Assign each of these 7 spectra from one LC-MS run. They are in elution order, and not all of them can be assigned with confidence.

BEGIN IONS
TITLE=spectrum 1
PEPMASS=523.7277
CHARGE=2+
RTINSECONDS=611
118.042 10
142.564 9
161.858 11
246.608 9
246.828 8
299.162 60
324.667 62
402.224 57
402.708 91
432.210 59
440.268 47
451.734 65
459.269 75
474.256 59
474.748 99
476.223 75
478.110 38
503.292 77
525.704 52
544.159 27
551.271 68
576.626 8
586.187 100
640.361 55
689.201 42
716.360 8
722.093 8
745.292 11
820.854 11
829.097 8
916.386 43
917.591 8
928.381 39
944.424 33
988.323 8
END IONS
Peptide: Y(+79.97)YHQVTR, probability 60%; or YY(+79.97)HQVTR, probability 30%
These differ only in where the modification sits.
Measured neutral mass: 1045.441 Da
Ions assigned for the leading candidate:
* 503.292 = y4
* 640.361 = y5
* 544.159 = b3

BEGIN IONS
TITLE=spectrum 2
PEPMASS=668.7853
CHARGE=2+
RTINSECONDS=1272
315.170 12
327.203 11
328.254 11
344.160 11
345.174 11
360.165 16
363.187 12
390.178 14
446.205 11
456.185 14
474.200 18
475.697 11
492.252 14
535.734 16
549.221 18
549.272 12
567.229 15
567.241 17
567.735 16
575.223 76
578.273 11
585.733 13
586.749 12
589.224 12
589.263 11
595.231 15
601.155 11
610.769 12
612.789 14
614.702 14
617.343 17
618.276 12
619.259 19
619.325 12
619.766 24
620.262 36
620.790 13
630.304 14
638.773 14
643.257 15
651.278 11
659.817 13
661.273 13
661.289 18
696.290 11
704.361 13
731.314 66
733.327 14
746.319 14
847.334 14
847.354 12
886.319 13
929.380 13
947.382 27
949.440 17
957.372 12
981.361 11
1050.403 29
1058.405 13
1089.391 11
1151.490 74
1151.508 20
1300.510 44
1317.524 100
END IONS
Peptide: GQGFTDGVY(+79.97)QGK, probability 90%
Mods: phosphorylation on Y9
Cleavages seen: 4 of 11
Measured neutral mass: 1335.556 Da
Ions assigned:
* 575.223 = y4
* 731.314 = y6
* 947.382 = y8
* 474.200 = y8++
* 1151.490 = y10
* 390.178 = b4
* 315.170 = y3-NH3
* 929.380 = y8-H2O
* 567.241 = y10-H2O++
* 567.735 = y10-NH3++
* 589.224 = b6-NH3

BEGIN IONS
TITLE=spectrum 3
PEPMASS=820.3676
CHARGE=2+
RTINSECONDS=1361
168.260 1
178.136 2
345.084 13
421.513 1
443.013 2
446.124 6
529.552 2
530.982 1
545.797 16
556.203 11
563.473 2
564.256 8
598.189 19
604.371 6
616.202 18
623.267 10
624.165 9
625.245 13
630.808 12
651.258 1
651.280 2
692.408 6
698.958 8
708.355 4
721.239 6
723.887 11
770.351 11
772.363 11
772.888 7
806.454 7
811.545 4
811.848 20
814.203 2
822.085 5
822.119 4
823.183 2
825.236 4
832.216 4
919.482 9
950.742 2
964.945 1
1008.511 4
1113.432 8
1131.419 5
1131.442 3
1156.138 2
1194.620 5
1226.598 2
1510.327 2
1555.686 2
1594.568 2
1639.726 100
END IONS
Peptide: TY(+79.97)TSTSNNSISGSLK, probability 90%
Mods: phosphorylation on Y2
Cleavages seen: 4 of 14
Measured neutral mass: 1638.721 Da
Ions assigned:
* 604.371 = y6
* 919.482 = y9
* 345.084 = b2
* 446.124 = b3
* 721.239 = b6
* 616.202 = b5-H2O
* 1131.442 = b10-H2O
* 811.848 = prec-NH3++
* 1639.726 = prec

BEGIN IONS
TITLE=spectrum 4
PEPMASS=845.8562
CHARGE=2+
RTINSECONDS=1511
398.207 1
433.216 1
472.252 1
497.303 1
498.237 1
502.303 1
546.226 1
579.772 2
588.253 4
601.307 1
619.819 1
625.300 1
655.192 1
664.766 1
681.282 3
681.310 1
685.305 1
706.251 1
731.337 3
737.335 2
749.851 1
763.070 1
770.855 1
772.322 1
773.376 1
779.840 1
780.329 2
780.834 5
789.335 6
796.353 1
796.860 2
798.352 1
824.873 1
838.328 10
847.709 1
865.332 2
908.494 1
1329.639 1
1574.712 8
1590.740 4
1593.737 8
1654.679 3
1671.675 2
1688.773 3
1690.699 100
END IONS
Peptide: S(+79.97)TSSPY(+79.97)HAGNLLQR, probability 20%; or STSS(+79.97)PY(+79.97)HAGNLLQR, probability 15%; or STS(+79.97)SPY(+79.97)HAGNLLQR, probability 10%; or anything else, probability 55%
These differ only in where the modification sits.
Measured neutral mass: 1689.698 Da
Ions assigned for the leading candidate:
* 908.494 = y8
* 796.860 = prec-H3PO4++
* 1690.699 = prec

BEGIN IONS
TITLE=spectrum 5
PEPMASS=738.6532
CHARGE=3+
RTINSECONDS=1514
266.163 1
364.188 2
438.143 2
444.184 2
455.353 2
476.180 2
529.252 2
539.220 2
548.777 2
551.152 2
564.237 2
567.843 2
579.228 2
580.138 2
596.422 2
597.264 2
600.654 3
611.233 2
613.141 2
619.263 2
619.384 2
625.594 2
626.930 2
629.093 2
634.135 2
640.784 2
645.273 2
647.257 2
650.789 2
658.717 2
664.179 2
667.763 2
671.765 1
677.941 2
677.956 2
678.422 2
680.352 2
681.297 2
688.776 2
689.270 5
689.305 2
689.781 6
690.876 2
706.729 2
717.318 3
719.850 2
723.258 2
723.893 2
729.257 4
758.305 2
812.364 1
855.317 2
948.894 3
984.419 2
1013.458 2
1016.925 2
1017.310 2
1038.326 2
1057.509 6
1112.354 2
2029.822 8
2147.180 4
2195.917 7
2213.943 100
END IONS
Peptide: ALDM(+15.99)SY(+79.97)DHKPEDEVELAR, probability 55%; or anything else, probability 45%
Measured neutral mass: 2212.938 Da
Ions assigned:
* 1057.509 = y9
* 529.252 = y9++
* 2029.822 = y16
* 579.228 = b9++
* 948.894 = y15-H2O++
* 855.317 = b14-NH3++
* 717.318 = prec-CH4SO+++
* 2213.943 = prec

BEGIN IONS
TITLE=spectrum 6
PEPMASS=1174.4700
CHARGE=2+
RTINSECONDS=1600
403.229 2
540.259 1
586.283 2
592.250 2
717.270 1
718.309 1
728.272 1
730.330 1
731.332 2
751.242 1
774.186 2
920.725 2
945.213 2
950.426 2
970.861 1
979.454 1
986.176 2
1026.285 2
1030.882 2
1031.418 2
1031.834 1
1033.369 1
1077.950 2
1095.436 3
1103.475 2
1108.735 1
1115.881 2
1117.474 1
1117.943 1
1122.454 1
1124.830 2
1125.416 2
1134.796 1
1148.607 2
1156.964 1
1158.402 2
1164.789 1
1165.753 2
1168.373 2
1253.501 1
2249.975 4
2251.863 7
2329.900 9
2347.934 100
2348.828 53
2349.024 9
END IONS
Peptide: SLSNSNPDIS(+79.97)GTPTS(+79.97)PDDEVR, probability 30%; or SLSNS(+79.97)NPDISGTPTS(+79.97)PDDEVR, probability 20%; or S(+79.97)LSNSNPDISGTPTS(+79.97)PDDEVR, probability 10%; or SLSNSNPDISGT(+79.97)PTS(+79.97)PDDEVR, probability 10%; or anything else, probability 30%
These differ only in where the modification sits.
Measured neutral mass: 2346.925 Da
Ions assigned for the leading candidate:
* 403.229 = y3
* 730.330 = y6
* 1030.882 = y18++
* 1095.436 = b10
* 1253.501 = b12
* 718.309 = y13-H3PO4++
* 1122.454 = y20-NH3++
* 2347.934 = prec

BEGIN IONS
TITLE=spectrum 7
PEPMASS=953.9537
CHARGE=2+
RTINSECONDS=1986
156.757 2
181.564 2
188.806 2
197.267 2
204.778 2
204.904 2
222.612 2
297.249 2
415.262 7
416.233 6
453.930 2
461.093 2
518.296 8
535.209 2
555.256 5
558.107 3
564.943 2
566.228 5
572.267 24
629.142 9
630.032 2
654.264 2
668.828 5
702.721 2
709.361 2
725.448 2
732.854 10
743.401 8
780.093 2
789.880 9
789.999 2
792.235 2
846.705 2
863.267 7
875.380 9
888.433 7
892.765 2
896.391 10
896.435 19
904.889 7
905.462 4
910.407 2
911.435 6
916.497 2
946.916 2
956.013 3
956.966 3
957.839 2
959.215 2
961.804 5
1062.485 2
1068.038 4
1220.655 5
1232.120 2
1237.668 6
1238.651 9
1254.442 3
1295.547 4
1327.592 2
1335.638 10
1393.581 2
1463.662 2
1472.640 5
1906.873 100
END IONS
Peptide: NESLQPSLQS(+79.97)PQTELR, probability 90%
Mods: phosphorylation on S10
Cleavages seen: 5 of 15
Measured neutral mass: 1905.893 Da
Ions assigned:
* 518.296 = y4
* 743.401 = y6
* 910.407 = y7
* 1335.638 = y11
* 1463.662 = y12
* 572.267 = b5
* 1237.668 = y11-H3PO4
* 1472.640 = b13-H2O

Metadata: In terms of species, the sample is from Homo sapiens. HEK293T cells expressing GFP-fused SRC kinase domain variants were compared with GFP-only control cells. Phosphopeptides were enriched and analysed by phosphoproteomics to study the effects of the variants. Peptides were generated by digestion with trypsin.